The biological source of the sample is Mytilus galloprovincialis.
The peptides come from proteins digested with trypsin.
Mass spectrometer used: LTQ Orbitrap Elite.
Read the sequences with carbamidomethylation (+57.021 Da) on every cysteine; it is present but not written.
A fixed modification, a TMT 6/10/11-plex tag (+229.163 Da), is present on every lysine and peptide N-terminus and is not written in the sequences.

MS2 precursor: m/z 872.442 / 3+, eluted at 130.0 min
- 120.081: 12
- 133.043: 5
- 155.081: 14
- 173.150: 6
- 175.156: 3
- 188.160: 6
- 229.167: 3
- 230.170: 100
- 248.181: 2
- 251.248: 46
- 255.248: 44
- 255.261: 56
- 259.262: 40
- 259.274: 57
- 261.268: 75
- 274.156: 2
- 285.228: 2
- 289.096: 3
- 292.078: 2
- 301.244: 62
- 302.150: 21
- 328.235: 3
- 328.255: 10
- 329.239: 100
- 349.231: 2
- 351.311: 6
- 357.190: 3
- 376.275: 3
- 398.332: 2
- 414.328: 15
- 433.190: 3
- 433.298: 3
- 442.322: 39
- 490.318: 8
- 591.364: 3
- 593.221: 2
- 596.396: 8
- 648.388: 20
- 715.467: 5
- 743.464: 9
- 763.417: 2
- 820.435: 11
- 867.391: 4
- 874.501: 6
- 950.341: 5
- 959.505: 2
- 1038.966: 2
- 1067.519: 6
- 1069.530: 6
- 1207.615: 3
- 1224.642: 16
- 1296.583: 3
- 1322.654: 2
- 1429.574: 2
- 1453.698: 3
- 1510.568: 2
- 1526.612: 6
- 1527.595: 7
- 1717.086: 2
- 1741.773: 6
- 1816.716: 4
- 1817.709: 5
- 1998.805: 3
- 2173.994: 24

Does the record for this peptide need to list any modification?
None.

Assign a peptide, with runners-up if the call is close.
1) VIPGFMCQGGDFTRGDGTGGK | 0.99

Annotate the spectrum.
whole tag at 230.17, b(1) at 329.24, a(1) at 301.24, b(2) at 442.32, y(19) at 2173.99, PGF internal at 302.15, y(5) at 648.39, y(10) at 1224.64, a(2) at 414.33, immonium F at 120.08, y(7) at 820.44, b(5) at 743.46, b(4) at 596.40, y(3) at 490.32, b(6) at 874.50, immonium C(cam) at 133.04, a(5) at 715.47, y(1) at 376.28, y(2) at 433.30, y(4) at 591.36, y(10)-NH3 at 1207.62, PGFM internal at 433.19, y(18)++ at 1038.97, PGFMC internal at 593.22, y(11)-NH3 at 1322.65, y(6) at 763.42, y(8)-NH3 at 959.51

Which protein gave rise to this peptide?
Peptidyl-prolyl cis-trans isomerase (MGAL_10B026660, A0A8B6BIH5), residues 70 to 90.

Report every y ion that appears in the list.
y1, y2, y3, y4, y5, y6, y7, y10, y18 and y19.

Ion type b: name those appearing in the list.
b1, b2, b4, b5 and b6.

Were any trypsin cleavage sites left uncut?
1, C-terminal to R14.